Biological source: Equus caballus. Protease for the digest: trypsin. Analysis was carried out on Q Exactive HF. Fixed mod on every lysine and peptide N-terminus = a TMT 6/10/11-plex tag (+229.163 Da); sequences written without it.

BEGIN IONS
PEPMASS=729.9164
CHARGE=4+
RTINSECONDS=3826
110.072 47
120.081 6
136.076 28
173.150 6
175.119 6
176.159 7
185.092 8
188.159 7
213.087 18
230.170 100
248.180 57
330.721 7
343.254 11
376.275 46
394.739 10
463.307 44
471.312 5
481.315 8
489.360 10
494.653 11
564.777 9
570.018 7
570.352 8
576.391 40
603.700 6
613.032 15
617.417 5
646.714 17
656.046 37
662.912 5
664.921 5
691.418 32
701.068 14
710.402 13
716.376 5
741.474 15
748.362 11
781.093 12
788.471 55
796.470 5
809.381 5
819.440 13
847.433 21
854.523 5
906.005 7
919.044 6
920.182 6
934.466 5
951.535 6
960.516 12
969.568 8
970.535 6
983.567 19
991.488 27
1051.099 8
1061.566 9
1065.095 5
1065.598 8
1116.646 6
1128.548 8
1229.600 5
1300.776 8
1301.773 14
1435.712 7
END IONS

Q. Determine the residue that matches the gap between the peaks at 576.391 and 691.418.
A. The distance between the peaks is 115.027, which fits the residue mass of aspartate (D), 115.027.

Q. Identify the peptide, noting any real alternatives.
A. FKLNYKPEEEYPDLSK
Conf.: 99%
Other contenders: none found

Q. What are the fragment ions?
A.
230.170,cleaved tag
788.471,y5
376.275,y1
463.307,y2
576.391,y3
656.046,b10+++
691.418,y4
136.076,Y immonium
983.567,b10++
213.087,internal PD
613.032,b9+++
741.474,b6++
710.402,b11+++
781.093,b13+++
494.653,b6+++
394.739,y5++
185.092,internal PD-CO
1065.598,b11++ M+1
481.315,b4++
570.352,b8+++ M+1
570.018,b8+++
1435.712,y10
951.535,y6
919.044,b9++
120.081,F immonium
854.523,b8++
1065.095,b11++